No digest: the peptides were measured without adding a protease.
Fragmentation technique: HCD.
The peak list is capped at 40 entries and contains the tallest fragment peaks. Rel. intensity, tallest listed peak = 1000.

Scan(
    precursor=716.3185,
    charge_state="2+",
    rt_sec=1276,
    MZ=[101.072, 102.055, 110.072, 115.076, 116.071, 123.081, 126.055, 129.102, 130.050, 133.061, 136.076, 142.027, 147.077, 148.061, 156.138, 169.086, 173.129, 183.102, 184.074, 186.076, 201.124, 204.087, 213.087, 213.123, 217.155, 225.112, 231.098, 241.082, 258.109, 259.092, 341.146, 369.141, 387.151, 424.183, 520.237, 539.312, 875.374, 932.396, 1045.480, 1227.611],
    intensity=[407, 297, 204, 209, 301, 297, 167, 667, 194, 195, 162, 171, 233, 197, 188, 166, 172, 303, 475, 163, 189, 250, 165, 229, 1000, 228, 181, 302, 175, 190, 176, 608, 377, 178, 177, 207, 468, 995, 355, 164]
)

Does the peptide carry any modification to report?
None to report.

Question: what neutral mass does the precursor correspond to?
M = (m/z − 1.00728) × 2 = 1430.622 Da.

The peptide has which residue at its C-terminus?
Glutamate (E).

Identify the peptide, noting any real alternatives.
EEQLGPEESREE, confident, 99%

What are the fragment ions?
101.072 -> immonium Q, 102.055 -> a1, 130.050 -> y1-H2O, 148.061 -> y1, 231.098 -> a2, 241.082 -> b2-H2O, 259.092 -> b2, 369.141 -> b3-H2O, 387.151 -> b3, 520.237 -> y4, 875.374 -> y7, 932.396 -> y8, 1045.480 -> y9

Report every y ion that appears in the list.
y1, y4, y7, y8 and y9.

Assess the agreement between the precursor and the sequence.
m/z calculated: 716.3153. Resulting error: +4.4 ppm.

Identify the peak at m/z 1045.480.
You are looking at y9 at m/z 1045.480, which corresponds to the last 9 residues (LGPEESREE), charge 1+.

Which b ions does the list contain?
b2 and b3.